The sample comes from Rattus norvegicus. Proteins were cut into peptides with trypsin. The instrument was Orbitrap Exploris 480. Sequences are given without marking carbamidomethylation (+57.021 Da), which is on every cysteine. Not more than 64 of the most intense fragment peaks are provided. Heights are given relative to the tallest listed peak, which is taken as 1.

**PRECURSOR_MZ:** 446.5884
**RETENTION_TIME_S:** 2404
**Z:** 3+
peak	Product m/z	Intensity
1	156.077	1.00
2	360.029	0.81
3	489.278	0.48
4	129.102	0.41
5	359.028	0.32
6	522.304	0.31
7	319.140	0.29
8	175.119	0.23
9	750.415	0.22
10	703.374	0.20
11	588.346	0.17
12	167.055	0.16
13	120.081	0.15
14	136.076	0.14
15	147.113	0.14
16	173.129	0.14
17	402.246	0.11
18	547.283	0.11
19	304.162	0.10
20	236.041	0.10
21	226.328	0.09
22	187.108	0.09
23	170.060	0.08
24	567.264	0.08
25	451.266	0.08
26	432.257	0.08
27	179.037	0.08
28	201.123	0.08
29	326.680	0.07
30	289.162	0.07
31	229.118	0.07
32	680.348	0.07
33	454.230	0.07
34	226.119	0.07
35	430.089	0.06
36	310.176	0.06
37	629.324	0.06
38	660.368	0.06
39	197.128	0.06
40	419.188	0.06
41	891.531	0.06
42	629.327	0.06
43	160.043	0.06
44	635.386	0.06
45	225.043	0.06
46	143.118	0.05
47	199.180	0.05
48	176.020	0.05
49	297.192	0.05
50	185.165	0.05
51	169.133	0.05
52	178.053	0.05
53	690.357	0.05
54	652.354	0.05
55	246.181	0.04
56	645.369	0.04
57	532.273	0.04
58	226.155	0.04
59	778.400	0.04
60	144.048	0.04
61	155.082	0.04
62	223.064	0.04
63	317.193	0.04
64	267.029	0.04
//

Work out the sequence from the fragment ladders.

The precursor m/z of 446.5884 at charge 3+ translates to a neutral mass of 1336.743 Da.

Take water plus a proton (19.018) as the start and read the y series from the C-terminus:
y1 175.119: +156.101 = R
y2 289.162: +114.043 = N
y3 402.246: +113.084 = L/I
y4 489.278: +87.032 = S
y5 588.346: +99.068 = V
y6 703.374: +115.028 = D
Gap between the last y ion and the whole peptide (MH+): 634.38 = a gap, left open

Beginning at a proton (1.007), read the b ions from the N-terminus:
b2 226.155: +225.148 = a gap (could be K + P, in either order)
b3 297.192: +71.037 = A
b5 451.266: +154.074 = a gap (could be G + P, in either order)
b6 522.304: +71.038 = A
b7 635.386: +113.082 = L/I
b8 750.415: +115.029 = D

What the steps support is (225.148 Da)A(154.074 Da)ALDVSLNR; they leave the rest open. L = Leu or Ile.

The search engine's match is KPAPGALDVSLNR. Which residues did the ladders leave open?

225.148 = KP (calculated 225.148)
154.074 = PG (calculated 154.074)
Calculated mass 1336.746 Da; observed 1336.743 Da.

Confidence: 0.99
Peak labels:
- y1+, 175.119
- APG internal, 226.119
- b2+, 226.155
- y2+, 289.162
- b3+, 297.192
- y3+, 402.246
- b5+, 451.266
- PGALD internal, 454.230
- y4+, 489.278
- b6+, 522.304
- y5+, 588.346
- b7+, 635.386
- y6+, 703.374
- b8+, 750.415